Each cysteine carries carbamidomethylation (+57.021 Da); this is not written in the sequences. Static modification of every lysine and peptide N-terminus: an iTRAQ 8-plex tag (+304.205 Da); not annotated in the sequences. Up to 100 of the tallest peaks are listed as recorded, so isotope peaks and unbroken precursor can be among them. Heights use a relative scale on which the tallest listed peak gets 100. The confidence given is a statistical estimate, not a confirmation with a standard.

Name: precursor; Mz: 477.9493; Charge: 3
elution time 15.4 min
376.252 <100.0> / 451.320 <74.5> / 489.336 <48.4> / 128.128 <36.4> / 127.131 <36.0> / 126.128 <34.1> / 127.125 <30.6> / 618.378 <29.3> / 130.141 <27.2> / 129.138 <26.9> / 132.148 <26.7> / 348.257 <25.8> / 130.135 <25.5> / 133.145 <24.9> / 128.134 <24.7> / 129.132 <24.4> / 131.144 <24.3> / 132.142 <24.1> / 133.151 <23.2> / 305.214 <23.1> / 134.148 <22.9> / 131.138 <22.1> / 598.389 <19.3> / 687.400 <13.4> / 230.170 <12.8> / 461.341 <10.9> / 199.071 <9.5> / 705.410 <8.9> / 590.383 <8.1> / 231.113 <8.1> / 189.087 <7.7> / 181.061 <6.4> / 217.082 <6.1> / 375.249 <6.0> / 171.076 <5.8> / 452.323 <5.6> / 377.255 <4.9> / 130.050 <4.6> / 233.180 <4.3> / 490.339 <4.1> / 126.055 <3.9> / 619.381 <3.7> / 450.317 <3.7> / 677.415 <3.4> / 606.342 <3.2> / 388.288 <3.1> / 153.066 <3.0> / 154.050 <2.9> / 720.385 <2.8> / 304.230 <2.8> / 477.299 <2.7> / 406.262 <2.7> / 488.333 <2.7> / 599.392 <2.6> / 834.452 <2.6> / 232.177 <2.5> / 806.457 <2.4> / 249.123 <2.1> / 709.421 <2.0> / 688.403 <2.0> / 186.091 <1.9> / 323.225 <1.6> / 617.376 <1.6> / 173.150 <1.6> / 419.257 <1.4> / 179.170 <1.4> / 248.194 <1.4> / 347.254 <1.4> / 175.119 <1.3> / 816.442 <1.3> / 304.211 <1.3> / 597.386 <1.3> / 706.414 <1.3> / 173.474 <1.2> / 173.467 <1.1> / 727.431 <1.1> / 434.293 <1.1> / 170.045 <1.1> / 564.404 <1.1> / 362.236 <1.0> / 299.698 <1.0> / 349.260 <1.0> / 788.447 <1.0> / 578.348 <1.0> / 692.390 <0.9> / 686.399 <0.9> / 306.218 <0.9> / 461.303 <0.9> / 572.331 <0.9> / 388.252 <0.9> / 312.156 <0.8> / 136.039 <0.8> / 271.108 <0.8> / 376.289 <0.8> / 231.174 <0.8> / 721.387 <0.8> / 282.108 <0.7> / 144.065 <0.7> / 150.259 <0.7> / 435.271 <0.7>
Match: ALESEFK - 99%
Modified residues: only the fixed ones; Formula: C51[13C]14H106N14[15N]2O19; Monoisotopic mass: 1430.8231 Da; Precursor error: +2.1 ppm; Backbone bonds with an ion: 6 of 6; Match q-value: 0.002; Residues the ladder does not order: none
Peak labels:
m/z 451.32: y1+
m/z 598.39: y2+
m/z 299.70: y2++
m/z 727.43: y3+
m/z 376.25: b1+
m/z 489.34: b2+
m/z 618.38: b3+
m/z 705.41: b4+
m/z 834.45: b5+
m/z 434.29: y1-NH3+
m/z 709.42: y3-H2O+
m/z 687.40: b4-H2O+
m/z 816.44: b5-H2O+
m/z 348.26: a1+
m/z 461.34: a2+
m/z 590.38: a3+
m/z 677.42: a4+
m/z 806.46: a5+
m/z 189.09: internal ES-CO
m/z 199.07: internal ES-H2O
m/z 217.08: internal ES
m/z 305.21: whole tag
m/z 306.22: whole tag iso1
m/z 349.26: a1+ iso1
m/z 377.26: b1+ iso1
m/z 452.32: y1+ iso1
m/z 490.34: b2+ iso1
m/z 599.39: y2+ iso1
m/z 619.38: b3+ iso1
m/z 688.40: b4-H2O+ iso1
m/z 706.41: b4+ iso1

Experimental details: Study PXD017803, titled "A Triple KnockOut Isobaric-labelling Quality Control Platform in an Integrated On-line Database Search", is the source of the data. Sample source (organism): Saccharomyces cerevisiae. Protein cleavage by trypsin. Note that fragmentation was by HCD.